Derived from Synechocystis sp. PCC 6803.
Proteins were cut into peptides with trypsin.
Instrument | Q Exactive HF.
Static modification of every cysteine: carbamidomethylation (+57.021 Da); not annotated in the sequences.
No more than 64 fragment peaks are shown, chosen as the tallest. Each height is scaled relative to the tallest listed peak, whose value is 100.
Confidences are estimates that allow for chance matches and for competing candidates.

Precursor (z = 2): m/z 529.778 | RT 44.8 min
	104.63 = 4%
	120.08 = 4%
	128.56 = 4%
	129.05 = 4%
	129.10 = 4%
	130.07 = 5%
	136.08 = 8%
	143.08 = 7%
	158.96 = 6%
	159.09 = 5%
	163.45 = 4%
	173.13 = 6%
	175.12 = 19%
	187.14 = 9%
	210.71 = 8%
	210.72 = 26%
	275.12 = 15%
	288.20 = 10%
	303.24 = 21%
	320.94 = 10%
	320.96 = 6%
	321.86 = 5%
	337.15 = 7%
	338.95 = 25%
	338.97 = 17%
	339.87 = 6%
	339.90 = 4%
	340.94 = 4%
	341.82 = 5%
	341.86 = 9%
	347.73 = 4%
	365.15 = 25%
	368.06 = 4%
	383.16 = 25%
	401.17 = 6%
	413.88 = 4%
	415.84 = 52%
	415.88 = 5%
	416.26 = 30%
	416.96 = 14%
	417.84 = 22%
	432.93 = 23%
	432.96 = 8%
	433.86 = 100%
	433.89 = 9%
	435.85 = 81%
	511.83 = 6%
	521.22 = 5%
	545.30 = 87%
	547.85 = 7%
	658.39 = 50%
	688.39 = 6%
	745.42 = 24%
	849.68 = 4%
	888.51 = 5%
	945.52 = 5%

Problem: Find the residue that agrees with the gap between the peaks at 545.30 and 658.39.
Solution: The observed gap, 113.09, agrees with the residue mass of leucine or isoleucine (L/I), 113.08.

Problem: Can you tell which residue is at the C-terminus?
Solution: R (arginine).

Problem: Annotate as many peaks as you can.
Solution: 175.12 (y1+ +R), 288.20 (y2+ +I), 416.26 (y3+ +Q), 545.30 (y4+ +E), 658.39 (y5+ +L), 745.42 (y6+ +S), 401.17 (b4+), 383.16 (b4-H2O+)

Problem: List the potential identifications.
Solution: [Gln->pyro-Glu]-QTTSLEQIR
How sure: near certain

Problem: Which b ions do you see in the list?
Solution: b4.

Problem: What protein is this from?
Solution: Photosystem II extrinsic protein O (psbO, P10549), residues 103 to 111.

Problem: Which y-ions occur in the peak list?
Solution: y1, y2, y3, y4, y5 and y6.